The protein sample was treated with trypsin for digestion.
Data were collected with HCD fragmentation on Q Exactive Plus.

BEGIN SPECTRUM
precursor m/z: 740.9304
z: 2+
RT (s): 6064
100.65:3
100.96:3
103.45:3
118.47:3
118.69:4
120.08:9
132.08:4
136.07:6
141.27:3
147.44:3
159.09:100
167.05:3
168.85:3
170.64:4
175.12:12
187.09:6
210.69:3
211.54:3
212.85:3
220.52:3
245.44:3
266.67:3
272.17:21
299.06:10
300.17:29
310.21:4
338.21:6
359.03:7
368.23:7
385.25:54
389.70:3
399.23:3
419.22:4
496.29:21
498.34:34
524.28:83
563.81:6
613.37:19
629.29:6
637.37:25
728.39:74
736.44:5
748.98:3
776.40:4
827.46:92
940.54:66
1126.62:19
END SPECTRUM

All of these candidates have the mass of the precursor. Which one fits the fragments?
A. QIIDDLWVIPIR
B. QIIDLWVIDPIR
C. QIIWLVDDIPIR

C, peptide QIIWLVDDIPIR. Matched ions (b and y): 5 for A, 5 for B and 9 for C.

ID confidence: 0.90
Close rivals: QILWLVDDIPIR [0.05]
Marked peaks, taking the likeliest candidate:
- imm. W, 159.09
- y1+, 175.12
- internal IW-CO, 272.17
- internal IW, 300.17
- b3-NH3+, 338.21
- y3-NH3+, 368.23
- y3+, 385.25
- y4+, 498.34
- b4-NH3+, 524.28
- y9++, 563.81
- y5+, 613.37
- b5-NH3+, 637.37
- y6+, 728.39
- b6-NH3+, 736.44
- y7+, 827.46
- y8+, 940.54
- y9+, 1126.62